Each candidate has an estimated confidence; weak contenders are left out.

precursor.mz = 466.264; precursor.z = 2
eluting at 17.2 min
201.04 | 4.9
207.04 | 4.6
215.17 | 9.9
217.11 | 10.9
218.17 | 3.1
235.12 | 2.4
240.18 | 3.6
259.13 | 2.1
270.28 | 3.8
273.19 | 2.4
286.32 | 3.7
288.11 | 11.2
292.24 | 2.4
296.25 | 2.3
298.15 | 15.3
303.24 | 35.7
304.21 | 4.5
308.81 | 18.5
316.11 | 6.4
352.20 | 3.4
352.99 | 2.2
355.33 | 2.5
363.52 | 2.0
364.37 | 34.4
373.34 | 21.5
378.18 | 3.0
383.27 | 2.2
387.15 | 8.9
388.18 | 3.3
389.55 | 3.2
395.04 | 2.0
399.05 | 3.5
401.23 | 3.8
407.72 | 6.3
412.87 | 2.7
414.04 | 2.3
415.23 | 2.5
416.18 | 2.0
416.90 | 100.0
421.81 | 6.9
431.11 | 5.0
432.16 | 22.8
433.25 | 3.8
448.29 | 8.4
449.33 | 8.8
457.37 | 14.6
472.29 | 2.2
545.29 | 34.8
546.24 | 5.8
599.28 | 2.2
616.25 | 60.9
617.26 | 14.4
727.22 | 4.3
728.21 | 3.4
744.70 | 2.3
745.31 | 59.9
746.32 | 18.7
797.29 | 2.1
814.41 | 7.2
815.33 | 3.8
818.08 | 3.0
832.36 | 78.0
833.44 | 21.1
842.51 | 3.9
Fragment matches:
| m/z | ion |
|---|---|
| 303.24 | y2 +KR |
| 432.16 | y3 +E |
| 545.29 | y4 +L |
| 616.25 | y5 +A |
| 308.81 | y5^2 |
| 745.31 | y6 +E |
| 373.34 | y6^2 |
| 832.36 | y7 +S |
| 416.90 | y7^2 |
| 316.11 | b3 +VSE |
| 387.15 | b4 +A |
| 415.23 | y3-NH3 |
| 599.28 | y5-NH3 |
| 814.41 | y7-H2O |
| 298.15 | b3-H2O |
| 288.11 | a3 |
| 457.37 | parent-H2O^2 |
| 388.18 | b4+i |
| 433.25 | y3+i |
| 546.24 | y4+i |
| 617.26 | y5+i |
| 746.32 | y6+i |
| 833.44 | y7+i |
Top hit: VSEALEKR, probability 0.99
Molecular formula: C39H70N12O14
Calculated mass: 930.5134 Da
Intensity explained: 75%
Backbone bonds with an ion: 6 of 7
Protein: NH(3)-dependent NAD(+) synthetase (nadE, P08164)
Species: Bacillus subtilis
Neutral mass: 930.513 Da
Residues the ladder does not order: K7-R8

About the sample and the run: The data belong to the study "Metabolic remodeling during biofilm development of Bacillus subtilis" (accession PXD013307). Sample source (organism): Bacillus subtilis subsp. subtilis NCIB 3610 = ATCC 6051 = DSM 10. Digested with trypsin. Fragmentation was carried out by HCD. Expect fragment mass errors of up to 0.5 m/z.